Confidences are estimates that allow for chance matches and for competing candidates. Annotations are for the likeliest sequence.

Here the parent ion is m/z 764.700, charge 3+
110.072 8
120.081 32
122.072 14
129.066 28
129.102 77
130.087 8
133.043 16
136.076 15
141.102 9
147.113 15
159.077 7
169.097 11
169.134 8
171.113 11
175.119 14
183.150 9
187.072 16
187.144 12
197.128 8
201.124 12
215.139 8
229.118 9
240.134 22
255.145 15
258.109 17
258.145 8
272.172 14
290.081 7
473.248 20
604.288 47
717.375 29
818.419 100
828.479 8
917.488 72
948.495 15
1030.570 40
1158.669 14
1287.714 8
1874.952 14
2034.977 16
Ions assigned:
mz,ion
175.119,y_1
272.172,y_2
473.248,y_4
604.288,y_5
717.375,y_6
818.419,y_7
917.488,y_8
1030.570,y_9
1158.669,y_10
1287.714,y_11
1874.952,y_16
2034.977,y_17
129.066,b_2
258.109,b_3
255.145,y_2-NH3
159.077,int(GE-CO)
187.072,int(GE)
187.144,int(TI-CO)
197.128,int(TI-H2O)
201.124,int(VT)
215.139,int(TI)
229.118,int(EV)
240.134,int(EK-H2O)
258.145,int(EK)
290.081,int(EC[Carbamidomethyl])
133.043,Imm-C(cam)
Plausible peptides:
* AGEC[Carbamidomethyl]TEEEVEKIVTIMSNPR (high)
Mods: carbamidomethylation on C4
Formula: C94H158N26O36S2
Theoretical neutral mass: 2291.0773 Da
Matched intensity: 71%
Source protein: Small ribosomal subunit protein uS13 (RpS18, Q962R1)
Position in protein: 56-75
Protein's organism: Spodoptera frugiperda
Order taken from the database: A1-G2, T5-V9, S17-N18

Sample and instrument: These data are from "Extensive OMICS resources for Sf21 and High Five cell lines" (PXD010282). The study's record names Spodoptera frugiperda and Trichoplusia ni. The enzyme used for digestion was trypsin. The peak lists were processed by MaxQuant, which moves fragments of known charge to their 1+ m/z.